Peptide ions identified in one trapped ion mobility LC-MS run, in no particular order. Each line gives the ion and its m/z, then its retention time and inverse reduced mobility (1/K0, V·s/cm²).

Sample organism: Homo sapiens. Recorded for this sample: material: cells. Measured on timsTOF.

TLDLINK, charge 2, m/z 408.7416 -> 1/K0 0.768, RT 31.7 min
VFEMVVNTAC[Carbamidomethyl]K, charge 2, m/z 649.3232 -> 1/K0 0.955, RT 43.7 min
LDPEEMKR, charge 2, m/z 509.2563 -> 1/K0 0.861, RT 12.2 min
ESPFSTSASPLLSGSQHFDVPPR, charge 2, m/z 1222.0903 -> 1/K0 1.310, RT 63.4 min
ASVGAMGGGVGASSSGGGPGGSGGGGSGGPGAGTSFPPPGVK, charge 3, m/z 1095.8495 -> 1/K0 1.062, RT 45.6 min
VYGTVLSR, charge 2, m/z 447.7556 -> 1/K0 0.812, RT 24.1 min
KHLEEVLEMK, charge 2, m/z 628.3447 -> 1/K0 0.977, RT 24.6 min
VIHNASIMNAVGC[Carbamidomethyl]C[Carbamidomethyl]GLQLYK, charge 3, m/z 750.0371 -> 1/K0 0.937, RT 57.4 min
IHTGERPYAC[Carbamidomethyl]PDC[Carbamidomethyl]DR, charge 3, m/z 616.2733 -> 1/K0 0.825, RT 10.0 min
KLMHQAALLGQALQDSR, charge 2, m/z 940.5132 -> 1/K0 1.145, RT 38.7 min
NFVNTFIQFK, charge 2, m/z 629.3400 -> 1/K0 0.957, RT 71.1 min
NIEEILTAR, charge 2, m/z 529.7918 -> 1/K0 0.849, RT 49.5 min
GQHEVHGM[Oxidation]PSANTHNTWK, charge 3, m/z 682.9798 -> 1/K0 0.907, RT 9.2 min
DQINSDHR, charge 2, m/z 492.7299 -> 1/K0 0.835, RT 6.6 min
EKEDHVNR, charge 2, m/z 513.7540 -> 1/K0 0.835, RT 2.0 min
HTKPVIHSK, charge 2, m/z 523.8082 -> 1/K0 0.882, RT 3.3 min
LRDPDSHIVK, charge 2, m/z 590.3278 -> 1/K0 0.932, RT 9.2 min
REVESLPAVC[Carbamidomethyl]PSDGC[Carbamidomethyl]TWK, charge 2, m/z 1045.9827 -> 1/K0 1.176, RT 41.7 min
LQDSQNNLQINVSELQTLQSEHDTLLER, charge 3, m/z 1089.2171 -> 1/K0 1.109, RT 70.5 min
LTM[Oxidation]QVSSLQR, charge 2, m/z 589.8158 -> 1/K0 0.902, RT 18.3 min
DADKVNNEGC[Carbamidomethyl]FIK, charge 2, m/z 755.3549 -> 1/K0 1.011, RT 22.6 min
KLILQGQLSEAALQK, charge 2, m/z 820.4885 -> 1/K0 1.132, RT 44.5 min
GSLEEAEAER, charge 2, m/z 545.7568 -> 1/K0 0.878, RT 13.5 min
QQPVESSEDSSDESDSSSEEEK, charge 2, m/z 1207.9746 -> 1/K0 1.200, RT 8.6 min
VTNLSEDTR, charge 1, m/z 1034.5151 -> 1/K0 1.156, RT 10.8 min
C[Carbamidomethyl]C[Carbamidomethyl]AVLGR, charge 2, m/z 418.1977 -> 1/K0 0.789, RT 14.2 min
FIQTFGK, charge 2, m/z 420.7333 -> 1/K0 0.775, RT 29.0 min
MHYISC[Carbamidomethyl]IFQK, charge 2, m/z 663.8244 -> 1/K0 0.987, RT 42.4 min
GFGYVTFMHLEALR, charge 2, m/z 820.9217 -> 1/K0 1.119, RT 74.2 min
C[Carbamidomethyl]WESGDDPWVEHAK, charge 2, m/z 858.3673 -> 1/K0 1.079, RT 37.3 min
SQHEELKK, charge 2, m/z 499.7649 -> 1/K0 0.812, RT 3.3 min
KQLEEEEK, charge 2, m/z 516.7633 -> 1/K0 0.861, RT 6.9 min
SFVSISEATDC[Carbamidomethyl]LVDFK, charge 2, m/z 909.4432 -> 1/K0 1.147, RT 78.0 min
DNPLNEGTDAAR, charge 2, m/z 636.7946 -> 1/K0 0.929, RT 19.8 min
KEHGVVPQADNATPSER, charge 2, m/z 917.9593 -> 1/K0 1.097, RT 10.3 min
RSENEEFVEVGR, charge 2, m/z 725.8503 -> 1/K0 0.987, RT 22.8 min
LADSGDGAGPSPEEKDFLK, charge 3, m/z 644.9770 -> 1/K0 0.844, RT 33.6 min
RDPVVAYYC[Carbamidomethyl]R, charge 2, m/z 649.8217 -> 1/K0 0.948, RT 24.1 min
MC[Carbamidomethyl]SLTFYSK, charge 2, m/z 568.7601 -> 1/K0 0.909, RT 40.6 min
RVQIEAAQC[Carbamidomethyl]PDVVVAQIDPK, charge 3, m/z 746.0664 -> 1/K0 1.029, RT 50.7 min
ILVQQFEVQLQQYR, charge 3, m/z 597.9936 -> 1/K0 0.885, RT 70.6 min
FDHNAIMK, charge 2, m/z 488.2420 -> 1/K0 0.836, RT 15.3 min
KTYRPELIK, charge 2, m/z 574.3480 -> 1/K0 0.910, RT 14.3 min
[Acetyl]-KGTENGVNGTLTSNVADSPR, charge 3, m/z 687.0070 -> 1/K0 1.001, RT 28.1 min
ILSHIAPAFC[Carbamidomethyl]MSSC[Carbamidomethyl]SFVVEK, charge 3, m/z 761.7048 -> 1/K0 0.925, RT 64.5 min
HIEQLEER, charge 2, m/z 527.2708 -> 1/K0 0.877, RT 10.2 min
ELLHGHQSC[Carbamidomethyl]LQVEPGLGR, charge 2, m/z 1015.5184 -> 1/K0 1.172, RT 33.3 min